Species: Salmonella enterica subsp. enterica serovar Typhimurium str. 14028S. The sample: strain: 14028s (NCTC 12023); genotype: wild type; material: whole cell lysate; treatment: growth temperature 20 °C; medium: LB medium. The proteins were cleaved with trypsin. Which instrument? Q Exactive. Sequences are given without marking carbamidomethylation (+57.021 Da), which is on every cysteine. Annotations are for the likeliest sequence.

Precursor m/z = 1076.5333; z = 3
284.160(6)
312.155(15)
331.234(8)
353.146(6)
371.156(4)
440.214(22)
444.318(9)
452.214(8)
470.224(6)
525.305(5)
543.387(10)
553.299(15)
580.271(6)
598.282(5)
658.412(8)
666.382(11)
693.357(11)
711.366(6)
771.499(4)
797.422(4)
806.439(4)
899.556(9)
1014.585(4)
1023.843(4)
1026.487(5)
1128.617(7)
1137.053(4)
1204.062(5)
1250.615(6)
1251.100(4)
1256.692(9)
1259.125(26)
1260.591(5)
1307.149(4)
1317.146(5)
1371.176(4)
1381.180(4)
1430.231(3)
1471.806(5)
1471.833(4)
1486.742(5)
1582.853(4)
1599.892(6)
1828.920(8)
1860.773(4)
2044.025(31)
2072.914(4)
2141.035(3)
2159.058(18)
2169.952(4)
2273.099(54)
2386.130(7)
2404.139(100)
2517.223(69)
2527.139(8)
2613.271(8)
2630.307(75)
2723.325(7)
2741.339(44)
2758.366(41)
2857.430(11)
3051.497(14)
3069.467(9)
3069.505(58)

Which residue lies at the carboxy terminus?
It is lysine (K).

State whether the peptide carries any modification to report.
Modifications to report: none.

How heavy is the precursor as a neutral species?
3226.578 Da. Working: subtract the proton mass 1.00728 from the m/z, then multiply by 3.

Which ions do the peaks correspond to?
[(331.234, "y3"), (444.318, "y4"), (543.387, "y5"), (658.412, "y6"), (771.499, "y7"), (899.556, "y8"), (1014.585, "y9"), (1128.617, "y10"), (1256.692, "y11"), (1471.806, "y13"), (2044.025, "y18"), (2159.058, "y19"), (2273.099, "y20"), (1137.053, "y20²⁺"), (2404.139, "y21"), (2517.223, "y22"), (1259.125, "y22²⁺"), (2630.307, "y23"), (2758.366, "y24"), (2857.430, "y25"), (1486.742, "y26²⁺"), (3069.505, "y27"), (1023.843, "y27³⁺"), (371.156, "b4"), (470.224, "b5"), (598.282, "b6"), (711.366, "b7"), (1582.853, "y14-NH3"), (2141.035, "y19-H2O"), (2386.130, "y21-H2O"), (2613.271, "y23-NH3"), (1307.149, "y23-NH3²⁺"), (2741.339, "y24-NH3"), (1371.176, "y24-NH3²⁺"), (3051.497, "y27-H2O"), (353.146, "b4-H2O"), (452.214, "b5-H2O"), (580.271, "b6-H2O"), (693.357, "b7-H2O"), (806.439, "b8-H2O"), (312.155, "internal-PDV"), (440.214, "internal-PDVQ"), (553.299, "internal-PDVQL"), (666.382, "internal-PDVQLL")]

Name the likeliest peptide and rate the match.
SAPDVQLLMNDSQNDQSKQNDQIDVLLAK [99%]